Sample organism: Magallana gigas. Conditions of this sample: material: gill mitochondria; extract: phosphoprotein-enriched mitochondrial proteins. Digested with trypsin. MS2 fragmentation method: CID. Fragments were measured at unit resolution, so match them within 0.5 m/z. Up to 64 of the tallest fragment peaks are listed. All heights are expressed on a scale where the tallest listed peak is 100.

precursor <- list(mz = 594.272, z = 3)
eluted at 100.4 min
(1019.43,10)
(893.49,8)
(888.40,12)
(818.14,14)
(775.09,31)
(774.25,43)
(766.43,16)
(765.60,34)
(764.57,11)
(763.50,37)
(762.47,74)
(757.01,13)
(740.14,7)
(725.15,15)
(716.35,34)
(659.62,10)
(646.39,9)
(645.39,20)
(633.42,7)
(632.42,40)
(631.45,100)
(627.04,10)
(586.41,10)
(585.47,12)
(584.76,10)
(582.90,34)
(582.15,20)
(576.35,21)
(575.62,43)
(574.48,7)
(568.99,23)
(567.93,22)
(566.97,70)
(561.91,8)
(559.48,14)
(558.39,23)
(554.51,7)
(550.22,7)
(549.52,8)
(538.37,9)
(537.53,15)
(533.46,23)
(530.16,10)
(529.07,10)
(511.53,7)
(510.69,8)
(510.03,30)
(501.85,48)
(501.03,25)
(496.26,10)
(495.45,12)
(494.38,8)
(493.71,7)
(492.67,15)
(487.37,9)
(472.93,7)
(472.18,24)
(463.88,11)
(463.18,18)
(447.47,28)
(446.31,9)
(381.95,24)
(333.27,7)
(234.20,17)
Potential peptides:
1. DDKGNWN(+0.98)GMMGQLVSK | high, 95%
Mods: deamidation on N7; Molecular formula: C74H117N21O26S2; Monoisotopic mass: 1779.7920 Da; Share of listed intensity explained: 53%; Precursor neutral mass: 1779.794 Da; Residues whose order the peaks leave open: D1-W6, N7-G8
Ion assignments:
| m/z | ion |
|---|---|
| 631.45 | y6+ |
| 762.47 | y7+ |
| 566.97 | b10-H2O++ |
| 774.25 | b14++ |
| 575.62 | b10++ |
| 632.42 | y6+ 13C |
| 763.50 | y7+ 13C |
| 716.35 | b6+ |
| 765.60 | b14-H2O++ |
| 510.03 | b9++ |
| 447.47 | y8++ |
| 381.95 | y7++ |
| 533.46 | y10++ |
| 234.20 | y2+ |
| 725.15 | b13++ |
| 818.14 | b15++ |
| 888.40 | b8+ |
| 1019.43 | b9+ |
| 446.31 | y4+ |
| 893.49 | y8+ |
| 333.27 | y3+ |
| 574.48 | y5+ |